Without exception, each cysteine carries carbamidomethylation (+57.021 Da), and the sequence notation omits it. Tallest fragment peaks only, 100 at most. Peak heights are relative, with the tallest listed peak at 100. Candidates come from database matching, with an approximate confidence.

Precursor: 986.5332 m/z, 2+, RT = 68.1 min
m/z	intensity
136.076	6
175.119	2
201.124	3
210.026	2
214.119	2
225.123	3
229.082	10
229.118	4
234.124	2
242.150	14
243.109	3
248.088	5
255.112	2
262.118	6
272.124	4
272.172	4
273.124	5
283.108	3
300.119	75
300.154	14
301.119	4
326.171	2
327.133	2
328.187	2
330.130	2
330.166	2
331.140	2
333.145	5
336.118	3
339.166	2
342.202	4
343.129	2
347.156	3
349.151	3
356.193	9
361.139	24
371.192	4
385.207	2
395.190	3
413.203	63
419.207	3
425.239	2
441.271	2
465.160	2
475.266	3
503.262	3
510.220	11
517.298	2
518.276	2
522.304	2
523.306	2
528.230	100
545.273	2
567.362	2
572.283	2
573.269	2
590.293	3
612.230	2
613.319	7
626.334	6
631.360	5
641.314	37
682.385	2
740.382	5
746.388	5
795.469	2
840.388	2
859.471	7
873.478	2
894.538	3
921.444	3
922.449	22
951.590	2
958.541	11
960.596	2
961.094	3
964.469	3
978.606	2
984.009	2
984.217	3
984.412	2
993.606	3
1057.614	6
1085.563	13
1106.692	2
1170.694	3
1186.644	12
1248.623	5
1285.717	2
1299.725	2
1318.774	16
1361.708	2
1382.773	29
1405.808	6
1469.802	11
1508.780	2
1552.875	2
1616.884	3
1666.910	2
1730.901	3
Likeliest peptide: LQNFSPDLVVLDIVM[Oxidation]PR
Posterior probability: 99%
Mods: oxidation on M15 | Molecular formula: C89H146N22O26S | Theoretical neutral mass: 1971.0499 Da | Intensity explained: 24% | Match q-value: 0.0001 | Protein match: CheY subfamily (slr1042, P73006) | Position in protein: 67-83 | Neutral mass: 1971.052 Da | Residues whose order the peaks leave open: L1-Q2
Peak assignments: y1 = 175.12 | b2-NH3 = 225.12 | b2 = 242.15 | y2 = 272.17 | b3-NH3 = 339.17 | b3 = 356.19 | y3 = 419.21 | a4 = 475.27 | b4 = 503.26 | y4 = 518.28 | y5-CH4SO = 567.36 | b5-H2O = 572.28 | b5-NH3 = 573.27 | b5 = 590.29 | y5 = 631.36 | y6-CH4SO = 682.39 | y6 = 746.39 | y7-CH4SO = 795.47 | y7 = 859.47 | y8-CH4SO = 894.54 | y8 = 958.54 | y9-CH4SO = 993.61 | y9 = 1057.61 | y10-CH4SO = 1106.69 | y10 = 1170.69 | y11 = 1285.72 | y12-CH4SO = 1318.77 | y12 = 1382.77 | y13-CH4SO = 1405.81 | y13 = 1469.80 | y14-CH4SO = 1552.88 | y14 = 1616.88 | y15-CH4SO = 1666.91 | y15 = 1730.90

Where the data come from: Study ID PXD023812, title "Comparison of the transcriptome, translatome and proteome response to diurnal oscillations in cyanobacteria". The sample material stems from Synechocystis sp. PCC 6803 substr. GT-I. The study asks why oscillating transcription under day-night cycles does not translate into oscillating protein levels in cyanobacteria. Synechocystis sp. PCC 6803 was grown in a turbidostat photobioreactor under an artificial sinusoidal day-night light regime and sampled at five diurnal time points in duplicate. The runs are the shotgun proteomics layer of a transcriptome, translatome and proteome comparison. Cleaved with trypsin. Acquisition details: instrument Q Exactive HF, fragmentation HCD.